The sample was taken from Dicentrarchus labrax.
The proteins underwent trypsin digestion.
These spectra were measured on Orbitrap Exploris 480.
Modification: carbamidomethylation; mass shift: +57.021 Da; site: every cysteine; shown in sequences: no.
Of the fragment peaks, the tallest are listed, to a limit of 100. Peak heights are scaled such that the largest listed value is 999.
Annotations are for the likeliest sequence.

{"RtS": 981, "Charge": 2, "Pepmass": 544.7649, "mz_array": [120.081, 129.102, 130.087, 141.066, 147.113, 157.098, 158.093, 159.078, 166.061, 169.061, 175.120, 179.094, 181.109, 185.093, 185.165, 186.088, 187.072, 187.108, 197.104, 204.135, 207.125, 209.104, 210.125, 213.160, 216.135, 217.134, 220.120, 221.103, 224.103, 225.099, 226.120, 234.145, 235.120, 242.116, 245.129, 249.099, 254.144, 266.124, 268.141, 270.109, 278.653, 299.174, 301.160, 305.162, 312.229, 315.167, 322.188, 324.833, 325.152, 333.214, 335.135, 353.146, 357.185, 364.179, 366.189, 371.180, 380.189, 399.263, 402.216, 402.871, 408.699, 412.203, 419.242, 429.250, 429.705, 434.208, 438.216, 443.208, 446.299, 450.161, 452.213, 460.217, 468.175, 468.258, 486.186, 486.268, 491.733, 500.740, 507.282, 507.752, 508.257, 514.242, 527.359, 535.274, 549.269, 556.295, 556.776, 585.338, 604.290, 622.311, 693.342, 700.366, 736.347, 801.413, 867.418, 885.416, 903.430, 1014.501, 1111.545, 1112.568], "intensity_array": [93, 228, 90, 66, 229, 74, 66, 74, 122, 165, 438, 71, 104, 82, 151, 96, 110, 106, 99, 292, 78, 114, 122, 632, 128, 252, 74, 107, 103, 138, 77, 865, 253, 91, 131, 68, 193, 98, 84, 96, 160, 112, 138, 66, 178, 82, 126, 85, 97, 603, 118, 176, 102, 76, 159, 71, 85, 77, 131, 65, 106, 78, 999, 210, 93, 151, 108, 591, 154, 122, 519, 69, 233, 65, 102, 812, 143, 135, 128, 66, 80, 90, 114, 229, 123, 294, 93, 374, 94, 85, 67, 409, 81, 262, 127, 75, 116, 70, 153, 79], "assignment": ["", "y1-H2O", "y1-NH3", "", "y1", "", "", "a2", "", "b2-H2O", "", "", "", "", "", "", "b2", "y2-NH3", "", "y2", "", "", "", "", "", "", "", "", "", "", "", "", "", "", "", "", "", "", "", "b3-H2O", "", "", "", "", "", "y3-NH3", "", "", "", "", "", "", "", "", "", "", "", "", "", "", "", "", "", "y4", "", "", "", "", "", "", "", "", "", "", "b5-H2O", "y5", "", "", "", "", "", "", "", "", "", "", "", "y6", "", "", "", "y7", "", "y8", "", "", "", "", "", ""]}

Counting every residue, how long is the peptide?
It has 11 residues.

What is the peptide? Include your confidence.
EGTTDVGPQGK (0.99)